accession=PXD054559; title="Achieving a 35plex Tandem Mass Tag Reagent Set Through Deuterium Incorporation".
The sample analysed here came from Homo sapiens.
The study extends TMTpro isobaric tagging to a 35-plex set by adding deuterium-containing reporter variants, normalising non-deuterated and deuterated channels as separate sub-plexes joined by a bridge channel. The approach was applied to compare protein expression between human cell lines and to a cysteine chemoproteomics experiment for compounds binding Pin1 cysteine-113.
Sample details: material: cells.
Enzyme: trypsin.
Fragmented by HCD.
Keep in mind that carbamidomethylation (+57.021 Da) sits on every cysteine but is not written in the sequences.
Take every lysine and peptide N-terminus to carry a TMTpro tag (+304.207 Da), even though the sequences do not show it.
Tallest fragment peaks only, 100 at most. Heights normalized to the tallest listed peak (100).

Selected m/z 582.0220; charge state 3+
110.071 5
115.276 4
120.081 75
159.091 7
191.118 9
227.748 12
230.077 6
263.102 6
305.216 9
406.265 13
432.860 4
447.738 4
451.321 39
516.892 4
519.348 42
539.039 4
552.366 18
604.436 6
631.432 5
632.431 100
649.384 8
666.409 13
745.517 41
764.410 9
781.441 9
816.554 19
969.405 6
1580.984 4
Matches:
* TLLLAFDNTK - 99%
Modifications: only the fixed ones; Molecular formula: C68[13C]14H136N14[15N]4O22; Error: +0.8 ppm; Organism: Homo sapiens; Residues the ladder does not order: none
Identified fragments: 120.081 [imm. F], 230.077 [internal DN], 263.102 [internal FD], 305.216 [whole tag], 406.265 [b1], 451.321 [y1], 519.348 [b2], 552.366 [y2], 604.436 [a3], 632.431 [b3], 649.384 [y3-17], 666.409 [y3], 745.517 [b4], 764.410 [y4-17], 781.441 [y4], 816.554 [b5]